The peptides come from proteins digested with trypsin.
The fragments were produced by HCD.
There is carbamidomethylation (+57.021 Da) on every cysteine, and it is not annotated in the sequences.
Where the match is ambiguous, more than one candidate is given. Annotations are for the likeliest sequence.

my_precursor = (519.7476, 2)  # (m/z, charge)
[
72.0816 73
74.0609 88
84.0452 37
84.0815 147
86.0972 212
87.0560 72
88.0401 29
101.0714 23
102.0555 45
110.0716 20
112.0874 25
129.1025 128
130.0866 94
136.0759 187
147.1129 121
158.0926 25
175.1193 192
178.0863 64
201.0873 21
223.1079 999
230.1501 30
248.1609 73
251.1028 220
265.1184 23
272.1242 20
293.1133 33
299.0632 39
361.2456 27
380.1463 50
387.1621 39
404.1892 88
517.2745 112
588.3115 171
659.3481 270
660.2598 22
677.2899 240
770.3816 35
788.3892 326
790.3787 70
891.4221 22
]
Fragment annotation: 175.1193 (y1 +R), 404.1892 (y3 +ND), 517.2745 (y4 +L), 588.3115 (y5 +A), 659.3481 (y6 +A), 788.3892 (y7 +E), 251.1028 (b2 +SY), 380.1463 (b3 +E), 158.0926 (y1-NH3), 387.1621 (y3-NH3), 770.3816 (y7-H2O), 223.1079 (a2), 201.0873 (internal EA), 265.1184 (internal YE-CO), 272.1242 (internal EAA), 293.1133 (internal YE), 84.0452 (imm(E-H2O)), 86.0972 (imm(L/I)), 87.0560 (imm(N)), 88.0401 (imm(D)), 102.0555 (imm(E)), 112.0874 (imm(R-NH3)), 136.0759 (imm(Y))
Best hit: SYEAALNDR, high, 99%
Cleavages seen: 6 of 8
Observed mass: 1037.481 Da
Probable second peptide in the scan: REEFDITK, charge 2, m/z 519.27; its peaks: 147.1129 (y1), 248.1609 (y2), 361.2456 (y3), 677.2899 (b5), 790.3787 (b6), 891.4221 (b7)